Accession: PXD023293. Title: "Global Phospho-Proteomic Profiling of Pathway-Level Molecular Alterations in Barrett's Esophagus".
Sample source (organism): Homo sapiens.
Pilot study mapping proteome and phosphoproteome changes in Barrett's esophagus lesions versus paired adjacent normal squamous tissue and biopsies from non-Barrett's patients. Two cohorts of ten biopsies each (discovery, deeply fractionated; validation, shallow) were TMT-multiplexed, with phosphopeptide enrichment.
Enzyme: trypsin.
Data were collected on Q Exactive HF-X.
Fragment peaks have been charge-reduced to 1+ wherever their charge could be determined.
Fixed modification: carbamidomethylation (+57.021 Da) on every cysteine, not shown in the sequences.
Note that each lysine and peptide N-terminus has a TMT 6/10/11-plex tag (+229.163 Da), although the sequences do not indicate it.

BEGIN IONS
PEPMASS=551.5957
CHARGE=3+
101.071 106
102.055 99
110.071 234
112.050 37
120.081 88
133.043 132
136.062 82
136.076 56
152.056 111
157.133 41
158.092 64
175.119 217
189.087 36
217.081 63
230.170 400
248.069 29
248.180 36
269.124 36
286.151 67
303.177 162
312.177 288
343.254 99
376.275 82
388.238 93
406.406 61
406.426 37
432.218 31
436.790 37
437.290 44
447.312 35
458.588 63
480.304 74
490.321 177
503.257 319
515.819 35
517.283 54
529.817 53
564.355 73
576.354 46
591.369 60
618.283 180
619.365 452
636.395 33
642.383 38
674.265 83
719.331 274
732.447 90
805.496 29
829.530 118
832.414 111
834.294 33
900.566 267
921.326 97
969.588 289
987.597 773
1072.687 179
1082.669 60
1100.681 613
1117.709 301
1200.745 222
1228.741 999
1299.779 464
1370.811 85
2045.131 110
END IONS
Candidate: IFEISCCSDHR
Conf.: 99%
Runners-up: none
Mods: only the fixed ones
Monoisotopic mass: 1651.7650 Da
Share of listed intensity explained: 27%
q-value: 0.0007
Protein: Sialate O-acetylesterase (SIAE, Q9HAT2)
Measured neutral mass: 1651.765 Da
Order not fixed by the main ion series: C7-D9
Annotated peaks:
* 102.06 = immonium E
* 110.07 = immonium H
* 120.08 = immonium F
* 133.04 = immonium C(cam)
* 158.09 = y1-NH3
* 175.12 = y1
* 230.17 = tag ion
* 312.18 = y2
* 343.25 = b1
* 490.32 = b2
* 591.37 = a3
* 619.37 = b3
* 674.27 = y5
* 732.45 = b4
* 834.29 = y6
* 921.33 = y7